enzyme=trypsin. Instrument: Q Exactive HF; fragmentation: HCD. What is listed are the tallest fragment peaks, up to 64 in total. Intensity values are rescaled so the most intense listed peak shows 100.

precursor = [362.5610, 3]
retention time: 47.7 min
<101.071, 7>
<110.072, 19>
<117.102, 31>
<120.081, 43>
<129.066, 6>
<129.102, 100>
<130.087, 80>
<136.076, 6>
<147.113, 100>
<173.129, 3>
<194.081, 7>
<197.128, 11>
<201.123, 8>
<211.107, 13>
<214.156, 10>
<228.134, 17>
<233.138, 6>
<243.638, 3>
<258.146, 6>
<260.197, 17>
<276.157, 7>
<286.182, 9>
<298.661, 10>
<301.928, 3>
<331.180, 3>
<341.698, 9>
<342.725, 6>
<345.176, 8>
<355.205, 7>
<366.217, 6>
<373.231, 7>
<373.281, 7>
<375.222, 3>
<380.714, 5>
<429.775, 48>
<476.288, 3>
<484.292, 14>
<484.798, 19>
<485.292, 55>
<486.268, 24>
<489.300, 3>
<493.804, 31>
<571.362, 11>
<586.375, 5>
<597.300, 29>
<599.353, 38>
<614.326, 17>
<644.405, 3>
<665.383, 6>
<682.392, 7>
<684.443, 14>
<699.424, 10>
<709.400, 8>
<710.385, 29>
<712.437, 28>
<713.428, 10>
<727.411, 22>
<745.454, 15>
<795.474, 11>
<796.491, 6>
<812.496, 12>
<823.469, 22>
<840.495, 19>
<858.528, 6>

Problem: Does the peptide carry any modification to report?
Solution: No, there is none to report.

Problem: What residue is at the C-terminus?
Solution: Lysine [K].

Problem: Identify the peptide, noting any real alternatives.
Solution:
#1 VQLTRDIIK (0.99)

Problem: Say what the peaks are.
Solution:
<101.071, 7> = Imm-Q
<110.072, 19> = ?
<117.102, 31> = ?
<120.081, 43> = ?
<129.066, 6> = ?
<129.102, 100> = y1-H2O
<130.087, 80> = y1-NH3
<136.076, 6> = ?
<147.113, 100> = y1
<173.129, 3> = ?
<194.081, 7> = ?
<197.128, 11> = ?
<201.123, 8> = ?
<211.107, 13> = b2-NH3
<214.156, 10> = ?
<228.134, 17> = b2
<233.138, 6> = ?
<243.638, 3> = ?
<258.146, 6> = ?
<260.197, 17> = y2
<276.157, 7> = ?
<286.182, 9> = ?
<298.661, 10> = ?
<301.928, 3> = ?
<331.180, 3> = ?
<341.698, 9> = ?
<342.725, 6> = ?
<345.176, 8> = ?
<355.205, 7> = ?
<366.217, 6> = ?
<373.231, 7> = y6++
<373.281, 7> = y3
<375.222, 3> = ?
<380.714, 5> = ?
<429.775, 48> = y7++
<476.288, 3> = ?
<484.292, 14> = ?
<484.798, 19> = y8-H2O++
<485.292, 55> = y8-NH3++
<486.268, 24> = int(LTRD)
<489.300, 3> = ?
<493.804, 31> = y8++
<571.362, 11> = ?
<586.375, 5> = ?
<597.300, 29> = ?
<599.353, 38> = ?
<614.326, 17> = ?
<644.405, 3> = y5
<665.383, 6> = ?
<682.392, 7> = ?
<684.443, 14> = ?
<699.424, 10> = ?
<709.400, 8> = ?
<710.385, 29> = ?
<712.437, 28> = ?
<713.428, 10> = ?
<727.411, 22> = ?
<745.454, 15> = y6
<795.474, 11> = ?
<796.491, 6> = ?
<812.496, 12> = ?
<823.469, 22> = ?
<840.495, 19> = ?
<858.528, 6> = y7

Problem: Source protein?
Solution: Synaptotagmin-11 (Syt11, Q9R0N3), residues 274 to 282.